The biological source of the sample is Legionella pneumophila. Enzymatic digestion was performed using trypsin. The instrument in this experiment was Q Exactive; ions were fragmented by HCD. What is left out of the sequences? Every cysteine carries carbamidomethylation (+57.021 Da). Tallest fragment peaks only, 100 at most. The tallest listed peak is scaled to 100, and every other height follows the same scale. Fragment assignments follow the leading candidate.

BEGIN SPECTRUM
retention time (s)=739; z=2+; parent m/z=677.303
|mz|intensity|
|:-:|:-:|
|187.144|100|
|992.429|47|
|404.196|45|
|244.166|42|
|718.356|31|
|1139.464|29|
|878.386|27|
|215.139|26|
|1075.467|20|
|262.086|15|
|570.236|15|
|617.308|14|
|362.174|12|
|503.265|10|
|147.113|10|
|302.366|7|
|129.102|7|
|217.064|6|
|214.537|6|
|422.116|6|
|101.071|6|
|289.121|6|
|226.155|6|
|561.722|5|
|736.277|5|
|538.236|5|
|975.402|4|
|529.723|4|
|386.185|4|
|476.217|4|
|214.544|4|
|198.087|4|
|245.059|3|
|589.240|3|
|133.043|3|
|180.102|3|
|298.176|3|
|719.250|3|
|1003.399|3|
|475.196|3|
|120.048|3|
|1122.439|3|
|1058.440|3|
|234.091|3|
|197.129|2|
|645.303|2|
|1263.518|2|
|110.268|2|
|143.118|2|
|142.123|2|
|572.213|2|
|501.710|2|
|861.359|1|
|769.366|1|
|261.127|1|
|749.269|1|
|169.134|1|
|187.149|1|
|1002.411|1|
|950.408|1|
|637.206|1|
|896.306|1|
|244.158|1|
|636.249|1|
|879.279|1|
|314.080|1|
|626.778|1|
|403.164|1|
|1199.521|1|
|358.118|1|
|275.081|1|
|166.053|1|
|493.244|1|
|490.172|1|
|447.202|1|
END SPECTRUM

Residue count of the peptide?
Peptide length = 11 residues.

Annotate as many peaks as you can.
147.113 y1; 244.166 y2; 404.196 y3; 503.265 y4; 617.308 y5; 718.356 y6; 878.386 y7; 992.429 y8; 1139.464 y9; 570.236 y9^2+; 626.778 y10^2+; 215.139 b2; 362.174 b3; 476.217 b4; 636.249 b5; 950.408 b8; 129.102 y1-18; 226.155 y2-18; 386.185 y3-18; 861.359 y7-17; 975.402 y8-17; 1075.467 y9-64; 1122.439 y9-17; 538.236 y9-64^2+; 561.722 y9-17^2+; 197.129 b2-18; 298.176 b3-64; 187.144 a2; 645.303 p-64^2+; 234.091 int(M[Oxidation]N-28); 261.127 int(IM[Oxidation]); 262.086 int(M[Oxidation]N); 275.081 int(NC); 422.116 int(M[Oxidation]NC); 475.196 int(CTNV); 490.172 int(NCTN); 133.043 imm C(cam)

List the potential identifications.
TIM[Oxidation]NCTNVCPK [very strong]

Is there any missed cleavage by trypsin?
No.

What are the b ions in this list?
b2, b3, b4, b5 and b8.

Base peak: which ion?
The ion a2 accounts for m/z 187.144: the first 2 residues (TI), charge 1+, minus CO.